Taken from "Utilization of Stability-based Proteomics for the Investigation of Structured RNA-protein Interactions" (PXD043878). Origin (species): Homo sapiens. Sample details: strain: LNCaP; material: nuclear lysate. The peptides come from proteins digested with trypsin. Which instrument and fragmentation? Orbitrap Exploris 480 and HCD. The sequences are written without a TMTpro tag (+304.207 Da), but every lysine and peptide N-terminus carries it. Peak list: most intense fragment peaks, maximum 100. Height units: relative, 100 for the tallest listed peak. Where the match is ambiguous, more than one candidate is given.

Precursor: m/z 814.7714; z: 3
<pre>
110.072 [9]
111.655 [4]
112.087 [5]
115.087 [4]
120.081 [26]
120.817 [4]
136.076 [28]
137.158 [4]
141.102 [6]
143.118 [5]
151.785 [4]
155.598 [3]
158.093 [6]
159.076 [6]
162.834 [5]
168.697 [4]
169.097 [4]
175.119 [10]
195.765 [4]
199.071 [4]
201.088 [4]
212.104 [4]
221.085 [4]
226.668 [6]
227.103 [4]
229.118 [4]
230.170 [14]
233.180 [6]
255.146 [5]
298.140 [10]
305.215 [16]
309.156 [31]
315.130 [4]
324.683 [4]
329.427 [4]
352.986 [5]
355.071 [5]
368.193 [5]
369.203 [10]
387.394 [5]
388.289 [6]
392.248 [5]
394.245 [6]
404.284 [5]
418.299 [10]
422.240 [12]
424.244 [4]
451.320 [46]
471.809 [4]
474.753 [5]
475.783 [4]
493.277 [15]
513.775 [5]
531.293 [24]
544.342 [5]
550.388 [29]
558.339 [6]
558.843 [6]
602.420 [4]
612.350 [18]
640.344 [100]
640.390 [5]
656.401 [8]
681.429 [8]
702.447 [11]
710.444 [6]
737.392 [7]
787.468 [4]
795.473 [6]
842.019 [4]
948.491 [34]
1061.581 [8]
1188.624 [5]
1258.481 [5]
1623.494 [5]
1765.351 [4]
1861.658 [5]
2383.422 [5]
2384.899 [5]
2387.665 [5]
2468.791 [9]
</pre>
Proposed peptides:
1. MGFPPNIVESAAENMVK | 99%
Formula: C96[13C]14H178N22[15N]4O31S2; Mass error: -0.8 ppm; Intensity explained: 47%; Cleavages seen: 9 of 16; Source protein: Succinate--CoA ligase [ADP-forming] subunit beta, mitochondrial (SUCLA2, Q9P2R7); Organism: Homo sapiens
Fragment matches: [(451.320, "y1"), (550.388, "y2"), (681.429, "y3"), (795.473, "y4"), (493.277, "b2"), (640.344, "b3"), (737.392, "b4"), (948.491, "b6"), (1061.581, "b7"), (612.350, "a3"), (309.156, "PPN internal"), (315.130, "AEN internal"), (422.240, "PPNI internal"), (120.081, "imm F"), (305.215, "whole tag")]